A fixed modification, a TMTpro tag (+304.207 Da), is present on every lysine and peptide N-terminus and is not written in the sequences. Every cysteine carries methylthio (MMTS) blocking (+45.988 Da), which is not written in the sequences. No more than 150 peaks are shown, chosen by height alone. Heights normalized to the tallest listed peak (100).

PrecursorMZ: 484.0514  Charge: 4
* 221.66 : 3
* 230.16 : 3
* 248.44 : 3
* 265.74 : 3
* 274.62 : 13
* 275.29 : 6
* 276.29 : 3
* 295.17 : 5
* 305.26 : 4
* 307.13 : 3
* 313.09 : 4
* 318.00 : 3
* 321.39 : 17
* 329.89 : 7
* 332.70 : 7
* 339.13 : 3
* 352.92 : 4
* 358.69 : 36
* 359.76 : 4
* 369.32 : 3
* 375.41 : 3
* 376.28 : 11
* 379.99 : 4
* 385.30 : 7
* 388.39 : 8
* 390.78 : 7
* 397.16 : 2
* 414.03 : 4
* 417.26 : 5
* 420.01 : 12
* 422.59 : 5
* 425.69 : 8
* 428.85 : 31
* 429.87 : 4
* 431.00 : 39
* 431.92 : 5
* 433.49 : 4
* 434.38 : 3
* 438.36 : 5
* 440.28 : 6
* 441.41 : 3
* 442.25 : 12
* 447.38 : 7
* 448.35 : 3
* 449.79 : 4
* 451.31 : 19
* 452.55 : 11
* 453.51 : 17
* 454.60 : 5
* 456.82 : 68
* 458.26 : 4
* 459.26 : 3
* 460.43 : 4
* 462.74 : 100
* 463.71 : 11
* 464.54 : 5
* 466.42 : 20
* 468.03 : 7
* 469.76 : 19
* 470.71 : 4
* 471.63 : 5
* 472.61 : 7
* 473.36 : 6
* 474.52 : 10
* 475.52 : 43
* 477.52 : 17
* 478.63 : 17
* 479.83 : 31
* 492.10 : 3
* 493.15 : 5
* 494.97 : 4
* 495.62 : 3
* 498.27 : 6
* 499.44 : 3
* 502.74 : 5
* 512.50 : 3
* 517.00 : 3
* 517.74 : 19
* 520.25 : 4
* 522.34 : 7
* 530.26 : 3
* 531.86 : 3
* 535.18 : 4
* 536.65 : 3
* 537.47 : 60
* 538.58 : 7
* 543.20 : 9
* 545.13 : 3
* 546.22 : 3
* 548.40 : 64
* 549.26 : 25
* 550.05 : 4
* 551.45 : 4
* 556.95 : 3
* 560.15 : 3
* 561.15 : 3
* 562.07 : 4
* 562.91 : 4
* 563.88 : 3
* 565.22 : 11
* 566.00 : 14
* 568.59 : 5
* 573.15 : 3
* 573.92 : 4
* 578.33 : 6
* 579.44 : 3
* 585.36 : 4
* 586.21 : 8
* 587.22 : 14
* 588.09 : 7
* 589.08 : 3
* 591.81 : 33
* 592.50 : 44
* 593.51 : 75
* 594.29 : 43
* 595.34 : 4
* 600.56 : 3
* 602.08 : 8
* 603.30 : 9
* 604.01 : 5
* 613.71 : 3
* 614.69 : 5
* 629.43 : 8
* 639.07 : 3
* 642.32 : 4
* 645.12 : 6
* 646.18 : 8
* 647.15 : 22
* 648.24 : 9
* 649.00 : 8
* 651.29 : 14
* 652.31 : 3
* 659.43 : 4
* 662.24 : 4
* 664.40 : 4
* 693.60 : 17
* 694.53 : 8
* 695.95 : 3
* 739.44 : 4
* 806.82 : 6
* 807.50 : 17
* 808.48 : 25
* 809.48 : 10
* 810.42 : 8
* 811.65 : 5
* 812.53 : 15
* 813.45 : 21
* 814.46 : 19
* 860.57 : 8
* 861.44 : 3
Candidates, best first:
1. HAQKPSQPK	0.98
Modifications: only the fixed ones
Formula: C68[13C]21H148N18[15N]6O22
Theoretical neutral mass: 1932.1727 Da
Error: +2.0 ppm
Cleavages seen: 8 of 8
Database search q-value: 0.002
Organism: Homo sapiens
Measured neutral mass: 1932.176 Da
Peak annotations: 321.39 = b3²⁺, 358.69 = b4³⁺, 431.00 = y5²⁺, 442.25 = b1, 451.31 = y1, 462.74 = b7³⁺, 474.52 = y7³⁺, 479.83 = prec-H2O⁴⁺, 537.47 = b4²⁺, 548.40 = y2, 549.26 = y2+i, 586.21 = b5²⁺, 629.43 = b6²⁺, 647.15 = y6²⁺, 693.60 = b7²⁺, 860.57 = y5, 861.44 = y5+i

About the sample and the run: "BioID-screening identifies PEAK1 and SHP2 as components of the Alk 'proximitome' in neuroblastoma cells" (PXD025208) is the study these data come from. The sample was sourced from Homo sapiens. Sample conditions: strain: neuroblastoma cell line expressing inducible ALK-BirA*; material: cells; extract: streptavidin pull-down of biotinylated proteins. Digestion: trypsin. The fragmentation method was CID, and the measurements were made on Orbitrap Fusion Lumos. Fragment m/z values are accurate only to about 0.5.